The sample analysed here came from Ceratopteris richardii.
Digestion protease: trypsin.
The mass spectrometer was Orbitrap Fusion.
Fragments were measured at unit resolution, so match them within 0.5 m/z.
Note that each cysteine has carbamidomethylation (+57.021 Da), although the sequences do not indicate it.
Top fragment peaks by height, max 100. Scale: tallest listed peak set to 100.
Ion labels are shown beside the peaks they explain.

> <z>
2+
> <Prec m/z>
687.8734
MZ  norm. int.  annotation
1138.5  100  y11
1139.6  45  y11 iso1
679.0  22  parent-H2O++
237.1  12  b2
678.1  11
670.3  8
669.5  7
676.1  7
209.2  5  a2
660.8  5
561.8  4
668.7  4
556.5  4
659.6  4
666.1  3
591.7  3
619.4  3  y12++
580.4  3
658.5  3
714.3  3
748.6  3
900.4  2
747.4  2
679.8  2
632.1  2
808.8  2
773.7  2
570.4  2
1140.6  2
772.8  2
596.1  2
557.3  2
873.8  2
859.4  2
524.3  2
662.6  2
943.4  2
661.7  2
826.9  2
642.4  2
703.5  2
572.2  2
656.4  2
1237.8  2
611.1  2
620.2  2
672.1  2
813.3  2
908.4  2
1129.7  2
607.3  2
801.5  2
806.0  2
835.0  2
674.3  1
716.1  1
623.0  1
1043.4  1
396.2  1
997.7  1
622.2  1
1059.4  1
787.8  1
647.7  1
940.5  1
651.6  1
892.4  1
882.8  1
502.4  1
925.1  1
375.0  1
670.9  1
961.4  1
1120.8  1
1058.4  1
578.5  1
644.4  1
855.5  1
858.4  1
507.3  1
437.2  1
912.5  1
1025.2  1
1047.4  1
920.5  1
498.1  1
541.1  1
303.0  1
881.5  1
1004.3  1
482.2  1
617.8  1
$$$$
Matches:
- HVPDLVANPDAVK: fairly confident
Modifications: none | Formula: C61H99N17O19 | Theoretical neutral mass: 1373.7303 Da | Error: +1.4 ppm | Bond coverage: 2 of 12 | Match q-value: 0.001 | Species: Ceratopteris richardii | Order not fixed by the main ion series: P3-K13